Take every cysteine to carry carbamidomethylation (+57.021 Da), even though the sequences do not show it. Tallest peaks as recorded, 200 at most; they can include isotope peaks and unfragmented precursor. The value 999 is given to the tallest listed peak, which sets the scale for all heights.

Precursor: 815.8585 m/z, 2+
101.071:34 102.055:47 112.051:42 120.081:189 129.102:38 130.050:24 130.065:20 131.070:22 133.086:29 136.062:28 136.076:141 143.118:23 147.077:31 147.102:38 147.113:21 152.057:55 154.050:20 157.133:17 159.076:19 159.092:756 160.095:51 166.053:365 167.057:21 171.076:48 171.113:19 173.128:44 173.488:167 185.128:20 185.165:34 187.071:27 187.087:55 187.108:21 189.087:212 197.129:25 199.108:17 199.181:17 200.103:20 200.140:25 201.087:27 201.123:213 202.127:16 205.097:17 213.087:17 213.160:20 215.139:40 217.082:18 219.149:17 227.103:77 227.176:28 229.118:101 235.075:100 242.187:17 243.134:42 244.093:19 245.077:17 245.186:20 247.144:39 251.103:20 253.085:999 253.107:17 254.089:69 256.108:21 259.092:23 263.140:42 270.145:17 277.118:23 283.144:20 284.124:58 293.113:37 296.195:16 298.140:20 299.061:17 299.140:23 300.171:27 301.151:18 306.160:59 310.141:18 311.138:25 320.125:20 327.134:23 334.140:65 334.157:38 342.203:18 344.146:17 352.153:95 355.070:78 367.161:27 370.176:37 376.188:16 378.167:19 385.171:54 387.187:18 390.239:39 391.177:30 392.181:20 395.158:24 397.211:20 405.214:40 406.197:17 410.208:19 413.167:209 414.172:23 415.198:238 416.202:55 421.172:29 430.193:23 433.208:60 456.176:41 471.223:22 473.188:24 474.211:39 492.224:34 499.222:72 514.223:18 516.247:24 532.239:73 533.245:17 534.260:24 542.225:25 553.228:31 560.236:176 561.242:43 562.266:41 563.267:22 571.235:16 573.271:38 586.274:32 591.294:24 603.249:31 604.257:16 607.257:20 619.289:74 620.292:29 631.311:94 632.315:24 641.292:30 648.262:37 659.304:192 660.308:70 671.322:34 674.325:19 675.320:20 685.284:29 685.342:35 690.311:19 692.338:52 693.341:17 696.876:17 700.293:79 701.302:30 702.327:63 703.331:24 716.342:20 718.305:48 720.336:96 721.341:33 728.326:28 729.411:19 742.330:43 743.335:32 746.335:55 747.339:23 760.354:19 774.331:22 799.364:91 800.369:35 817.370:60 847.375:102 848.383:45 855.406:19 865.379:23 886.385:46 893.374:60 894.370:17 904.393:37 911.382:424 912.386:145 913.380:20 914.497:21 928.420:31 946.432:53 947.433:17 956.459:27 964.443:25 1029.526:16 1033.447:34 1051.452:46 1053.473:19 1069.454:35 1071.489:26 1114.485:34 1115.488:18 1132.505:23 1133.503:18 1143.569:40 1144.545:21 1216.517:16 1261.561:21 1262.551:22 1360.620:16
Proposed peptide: DIWFGTPEGEFVSM(+15.99), very high
Error: +0.2 ppm; Intensity explained: 61%; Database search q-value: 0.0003; Neutral mass: 1629.702 Da; Peptide ends: one end was not made by the enzyme; Stretches of unproven order: D1-I2, P7-E8, G9-E10
Fragment matches: 102.06 is immonium E; 120.08 is immonium F; 159.08 is int. GT; 159.09 is immonium W; 160.10 is immonium W M+1; 166.05 is y(1); 167.06 is y(1) M+1; 171.11 is int. TP-CO; 187.07 is int. EG; 187.11 is int. VS; 189.09 is y(2)-CH4SO; 199.11 is int. TP; 201.12 is a(2); 202.13 is a(2) M+1; 205.10 is int. FG; 219.15 is int. FV-CO; 227.10 is int. PE; 229.12 is b(2); 235.08 is y(2)-H2O; 247.14 is int. FV; 253.09 is y(2); 254.09 is y(2) M+1; 277.12 is int. EF; 284.12 is int. PEG; 300.17 is int. IW; 306.16 is int. WF-CO; 334.14 is y(3)-H2O; 334.16 is int. WF; 352.15 is y(3); 376.19 is int. EFV; 385.17 is int. GTPE; 391.18 is int. WFG; 413.17 is int. PEGE; 414.17 is int. PEGE M+1; 415.20 is b(3); 416.20 is b(3) M+1; 433.21 is int. GEFV; 492.22 is int. WFGT; 499.22 is y(4); 560.24 is int. PEGEF; 561.24 is int. PEGEF M+1; 562.27 is b(4); 563.27 is b(4) M+1; 591.29 is a(5); 619.29 is b(5); 620.29 is b(5) M+1; 659.30 is int. PEGEFV; 660.31 is int. PEGEFV M+1; 685.28 is y(6); 692.34 is a(6); 693.34 is a(6) M+1; 702.33 is b(6)-H2O; 703.33 is b(6)-H2O M+1; 720.34 is b(6); 721.34 is b(6) M+1; 893.37 is y(8)-H2O; 894.37 is y(8)-H2O M+1; 911.38 is y(8); 912.39 is y(8) M+1; 928.42 is b(8)-H2O; 946.43 is b(8); 947.43 is b(8) M+1; 1069.45 is y(10); 1114.49 is b(10)-H2O; 1115.49 is b(10)-H2O M+1; 1132.51 is b(10); 1133.50 is b(10) M+1; 1216.52 is y(11); 1261.56 is b(11)-H2O; 1360.62 is b(12)-H2O

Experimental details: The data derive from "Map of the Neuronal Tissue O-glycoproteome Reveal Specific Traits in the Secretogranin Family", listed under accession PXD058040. The specimen is from Homo sapiens. Sample details: strain: SH-SY5Y; material: conditioned culture medium (secretome); genotype: wild type; medium: serum-free RPMI. Proteins were subjected to digestion with trypsin. Instrument: Orbitrap Fusion, HCD.